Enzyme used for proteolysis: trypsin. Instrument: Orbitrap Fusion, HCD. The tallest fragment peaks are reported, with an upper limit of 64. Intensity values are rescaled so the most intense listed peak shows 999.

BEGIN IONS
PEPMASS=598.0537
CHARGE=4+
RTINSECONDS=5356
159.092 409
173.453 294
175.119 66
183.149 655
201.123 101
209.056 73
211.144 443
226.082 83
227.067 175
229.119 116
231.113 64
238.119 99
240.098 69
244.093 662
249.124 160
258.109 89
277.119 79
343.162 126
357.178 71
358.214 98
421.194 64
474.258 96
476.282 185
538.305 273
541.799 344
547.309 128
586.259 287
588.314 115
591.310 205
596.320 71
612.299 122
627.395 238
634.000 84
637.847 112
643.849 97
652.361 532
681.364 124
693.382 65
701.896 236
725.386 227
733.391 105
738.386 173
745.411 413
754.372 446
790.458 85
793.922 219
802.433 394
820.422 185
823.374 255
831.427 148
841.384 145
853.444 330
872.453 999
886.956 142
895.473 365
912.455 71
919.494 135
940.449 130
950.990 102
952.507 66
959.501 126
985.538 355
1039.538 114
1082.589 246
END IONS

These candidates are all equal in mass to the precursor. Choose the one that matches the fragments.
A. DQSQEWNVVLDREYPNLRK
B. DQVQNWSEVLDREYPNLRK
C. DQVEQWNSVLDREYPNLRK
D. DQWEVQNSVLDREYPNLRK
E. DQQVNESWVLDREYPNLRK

Candidate C. A count of matched b and y ions gives 7 for A, 8 for B, 12 for C, 9 for D and 7 for E.

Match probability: 99%
Peak labels:
- y5, 627.395
- y6 +Y, 790.458
- y7 +E, 919.494
- y8^2 +R, 538.305
- y10^2 +LD, 652.361
- y11^2 +V, 701.896
- y12^2 +S, 745.411
- y13^2 +N, 802.433
- y14^2 +W, 895.473
- y15^2 +Q, 959.501
- b2 +DQ, 244.093
- b3 +V, 343.162
- y10-17^2, 643.849
- y11-17^2, 693.382
- y13-17^2, 793.922
- y14-17^2, 886.956
- y15-17^2, 950.990
- b2-18, 226.082
- b2-17, 227.067
- internal QVE, 357.178
- immonium W, 159.092
Apparently also in the isolation window: IPIFINTSYK (2+), giving b2 211.144, y5 612.299, y6 725.386, y7 872.453, y8 985.538, y9 1082.589